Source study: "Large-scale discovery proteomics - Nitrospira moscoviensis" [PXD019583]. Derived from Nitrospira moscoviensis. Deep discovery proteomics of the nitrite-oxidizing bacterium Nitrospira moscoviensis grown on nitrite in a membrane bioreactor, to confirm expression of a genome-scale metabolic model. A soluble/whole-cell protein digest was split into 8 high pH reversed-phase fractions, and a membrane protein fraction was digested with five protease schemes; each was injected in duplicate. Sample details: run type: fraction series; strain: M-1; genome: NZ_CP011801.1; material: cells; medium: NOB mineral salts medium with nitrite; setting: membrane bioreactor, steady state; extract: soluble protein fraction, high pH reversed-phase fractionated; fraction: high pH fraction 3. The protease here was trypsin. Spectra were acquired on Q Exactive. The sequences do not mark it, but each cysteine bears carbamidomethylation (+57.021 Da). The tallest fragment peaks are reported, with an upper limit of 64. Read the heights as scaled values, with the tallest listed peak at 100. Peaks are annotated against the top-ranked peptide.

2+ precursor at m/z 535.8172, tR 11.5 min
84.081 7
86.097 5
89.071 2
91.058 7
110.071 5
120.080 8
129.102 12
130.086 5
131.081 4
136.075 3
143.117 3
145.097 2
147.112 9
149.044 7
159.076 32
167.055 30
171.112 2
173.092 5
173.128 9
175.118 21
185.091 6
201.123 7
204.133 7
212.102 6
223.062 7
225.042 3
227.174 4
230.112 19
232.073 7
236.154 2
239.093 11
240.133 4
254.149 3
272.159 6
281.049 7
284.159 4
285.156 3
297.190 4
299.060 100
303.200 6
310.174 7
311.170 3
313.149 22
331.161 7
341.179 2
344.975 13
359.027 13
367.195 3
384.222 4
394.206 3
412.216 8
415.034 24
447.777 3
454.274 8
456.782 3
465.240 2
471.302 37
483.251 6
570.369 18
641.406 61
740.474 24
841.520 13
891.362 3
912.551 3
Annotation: {"175.118": "y1+ +R", "471.302": "y4+ +PAK", "570.369": "y5+ +V", "641.406": "y6+ +A", "740.474": "y7+ +V", "841.520": "y8+ +T", "912.551": "y9+ +A", "456.782": "y9++", "159.076": "b2+ +TG", "230.112": "b3+ +A", "331.161": "b4+ +T", "454.274": "y4-NH3+", "447.777": "y9-H2O++", "212.102": "b3-H2O+", "313.149": "b4-H2O+", "412.216": "b5-H2O+", "483.251": "b6-H2O+", "131.081": "a2+", "143.117": "internal VA-CO", "145.097": "internal AT-CO", "171.112": "internal VA", "173.092": "internal AT", "173.128": "internal TV-CO", "201.123": "internal TV", "254.149": "internal ATV-H2O", "272.159": "internal ATV", "297.190": "internal PAK", "84.081": "imm. K-NH3"}
Leading candidate: TGATVAVPAKR
Confidence: 0.99
Molecular formula: C46H83N15O14; Calculated mass: 1069.6244 Da; Precursor mass error: -4.2 ppm; Cleavages seen: 7 of 10; Source protein: Integration host factor (IHF), DNA-binding protein, beta subunit (ihfB, A0A0K2G866); Residues the ladder does not order: T1-G2, P8-K10